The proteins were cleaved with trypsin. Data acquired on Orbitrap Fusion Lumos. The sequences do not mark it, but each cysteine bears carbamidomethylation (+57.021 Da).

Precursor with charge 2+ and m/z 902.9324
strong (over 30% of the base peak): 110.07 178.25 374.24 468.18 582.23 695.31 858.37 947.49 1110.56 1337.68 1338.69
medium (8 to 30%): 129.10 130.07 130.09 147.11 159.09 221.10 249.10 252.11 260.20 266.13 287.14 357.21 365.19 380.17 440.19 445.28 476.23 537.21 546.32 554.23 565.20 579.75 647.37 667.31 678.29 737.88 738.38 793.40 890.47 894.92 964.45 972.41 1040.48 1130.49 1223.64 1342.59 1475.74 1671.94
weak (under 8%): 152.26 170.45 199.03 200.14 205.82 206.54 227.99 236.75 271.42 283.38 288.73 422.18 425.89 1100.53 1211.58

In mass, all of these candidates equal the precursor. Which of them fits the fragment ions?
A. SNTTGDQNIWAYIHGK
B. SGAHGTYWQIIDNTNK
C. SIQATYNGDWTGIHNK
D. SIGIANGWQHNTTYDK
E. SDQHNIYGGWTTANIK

It is E, SDQHNIYGGWTTANIK.

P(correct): 99%
Annotation: 110.07 (immonium H), 129.10 (y1-H2O), 130.09 (y1-NH3), 147.11 (y1), 159.09 (immonium W), 252.11 (int HN), 260.20 (y2), 266.13 (int QH), 287.14 (int TAN), 357.21 (y3-NH3), 365.19 (int HNI), 374.24 (y3), 380.17 (int QHN), 440.19 (a4), 445.28 (y4), 468.18 (b4), 546.32 (y5), 554.23 (a5), 565.20 (b5-NH3), 579.75 (b10^2), 582.23 (b5), 647.37 (y6), 667.31 (a6), 678.29 (b6-NH3), 695.31 (b6), 737.88 (y13^2), 793.40 (y14-NH3^2), 858.37 (b7), 890.47 (y8), 947.49 (y9), 972.41 (b9), 1110.56 (y10), 1223.64 (y11), 1337.68 (y12), 1338.69 (y12 iso1), 1342.59 (b12-H2O)